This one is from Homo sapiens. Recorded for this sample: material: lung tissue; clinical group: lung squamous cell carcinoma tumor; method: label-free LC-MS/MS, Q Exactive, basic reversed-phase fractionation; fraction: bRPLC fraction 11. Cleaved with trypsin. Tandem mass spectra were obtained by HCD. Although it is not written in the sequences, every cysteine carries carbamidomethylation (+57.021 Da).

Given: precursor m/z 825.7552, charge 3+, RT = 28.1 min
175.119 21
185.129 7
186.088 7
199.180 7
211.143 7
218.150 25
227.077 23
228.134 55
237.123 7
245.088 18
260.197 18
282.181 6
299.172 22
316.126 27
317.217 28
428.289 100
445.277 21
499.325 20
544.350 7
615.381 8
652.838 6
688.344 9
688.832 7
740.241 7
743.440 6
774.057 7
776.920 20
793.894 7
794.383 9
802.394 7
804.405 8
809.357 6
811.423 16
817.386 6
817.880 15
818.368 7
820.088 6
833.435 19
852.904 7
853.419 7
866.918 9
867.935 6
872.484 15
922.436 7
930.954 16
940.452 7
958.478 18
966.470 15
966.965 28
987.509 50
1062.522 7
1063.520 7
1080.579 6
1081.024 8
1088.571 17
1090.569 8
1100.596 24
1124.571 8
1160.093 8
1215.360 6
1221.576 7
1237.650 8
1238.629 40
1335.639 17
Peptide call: (carb)-LAAQENRPVTDHLDEQAVQGLK [almost certain, 99%]
Modifications: carbamylation on the N-terminus; Chemical formula: C104H171N33O37; Precursor mass error: -3.1 ppm; Explained intensity: 47%; Source protein: Tubulin-specific chaperone D (TBCD, Q9BTW9); Residues: 635-656; Precursor neutral mass: 2474.244 Da; Residues the ladder does not order: Q4-D11, L21-K22
Ions assigned: 186.09 internal QG, 228.13 b2, 260.20 y2, 299.17 b3, 317.22 y3, 445.28 y4, 544.35 y5, 615.38 y6, 688.34 b12++, 743.44 y7, 793.89 b14-NH3++, 802.39 b14++, 820.09 prec-NH3+++, 866.92 b15++, 872.48 y8, 922.44 b16-NH3++, 930.95 b16++, 966.47 b17++, 966.97 b17++ M+1, 987.51 y9, 1100.60 y10, 1124.57 y20++, 1160.09 y21++, 1221.58 b11-NH3, 1237.65 y11, 1238.63 b11, 1335.64 y12-NH3